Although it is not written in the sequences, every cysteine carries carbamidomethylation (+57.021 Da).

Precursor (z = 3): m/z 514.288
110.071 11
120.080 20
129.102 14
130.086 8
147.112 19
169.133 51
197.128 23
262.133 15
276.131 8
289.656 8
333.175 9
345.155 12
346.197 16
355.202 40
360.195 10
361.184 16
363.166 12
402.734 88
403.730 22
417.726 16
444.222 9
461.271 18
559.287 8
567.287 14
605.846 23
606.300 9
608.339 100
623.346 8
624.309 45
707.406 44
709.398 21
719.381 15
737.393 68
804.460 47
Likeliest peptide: GGTTHLGLPVFNTVK - secure
Modifications: none | Elemental formula: C70H113N19O20 | Calculated mass: 1539.8409 Da | Bonds covered: 7 of 14 | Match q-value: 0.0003 | Stretches of unproven order: G1-L6, N12-V14
Annotated peaks: 110.071 (imm(H)); 120.080 (imm(F)); 129.102 (y1-H2O); 130.086 (y1-NH3); 147.112 (y1); 169.133 (int PV-CO); 197.128 (int PV); 345.155 (int FNT-H2O); 360.195 (b8-H2O^2+); 361.184 (int VFN); 363.166 (int FNT); 402.734 (y7^2+); 417.726 (b9^2+); 461.271 (y4); 559.287 (int PVFNT); 567.287 (b6); 606.300 (b7-H2O); 608.339 (y5); 624.309 (b7); 707.406 (y6); 709.398 (a8); 719.381 (b8-H2O); 737.393 (b8); 804.460 (y7)

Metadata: Recorded for this sample: material: biological traces on historical clothing; extract: SDS-PAGE single band, trypsin digest. Digestion enzyme: trypsin. Which instrument? Orbitrap Astral.